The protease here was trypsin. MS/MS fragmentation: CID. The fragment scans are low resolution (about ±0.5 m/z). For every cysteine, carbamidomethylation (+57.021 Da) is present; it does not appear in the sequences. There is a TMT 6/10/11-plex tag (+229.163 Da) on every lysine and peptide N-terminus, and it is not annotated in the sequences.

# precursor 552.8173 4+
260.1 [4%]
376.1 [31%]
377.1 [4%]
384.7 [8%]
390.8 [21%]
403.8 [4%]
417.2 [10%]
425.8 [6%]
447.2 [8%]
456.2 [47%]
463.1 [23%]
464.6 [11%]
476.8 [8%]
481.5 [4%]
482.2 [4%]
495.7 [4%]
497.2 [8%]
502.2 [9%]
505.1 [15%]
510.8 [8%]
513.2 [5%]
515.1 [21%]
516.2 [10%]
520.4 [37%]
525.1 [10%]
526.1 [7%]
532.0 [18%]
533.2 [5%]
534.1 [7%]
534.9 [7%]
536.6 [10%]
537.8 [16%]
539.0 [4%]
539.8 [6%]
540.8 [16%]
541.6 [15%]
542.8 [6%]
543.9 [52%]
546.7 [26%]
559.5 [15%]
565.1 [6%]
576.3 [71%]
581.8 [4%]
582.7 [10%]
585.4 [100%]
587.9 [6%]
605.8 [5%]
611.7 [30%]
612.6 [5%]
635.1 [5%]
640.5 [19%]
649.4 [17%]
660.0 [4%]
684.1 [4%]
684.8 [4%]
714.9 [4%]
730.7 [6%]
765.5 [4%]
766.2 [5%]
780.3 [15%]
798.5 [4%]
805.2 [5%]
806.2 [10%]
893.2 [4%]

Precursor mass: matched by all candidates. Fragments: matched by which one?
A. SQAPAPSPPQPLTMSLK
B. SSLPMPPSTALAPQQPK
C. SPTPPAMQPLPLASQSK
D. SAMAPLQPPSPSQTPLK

Candidate C. Matches among the b and y ions: 6 for A, 5 for B, 10 for C and 3 for D.

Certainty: 99%
Identified fragments:
y1	376.1
y2	463.1
y8++	536.6
y9++	585.4
y10++	649.4
y11++	714.9
b3	515.1
b6	780.3
b7++	456.2
b8++	520.4
y9-H2O++	576.3
b3-H2O	497.2
y1 isotope	377.1
b3 isotope	516.2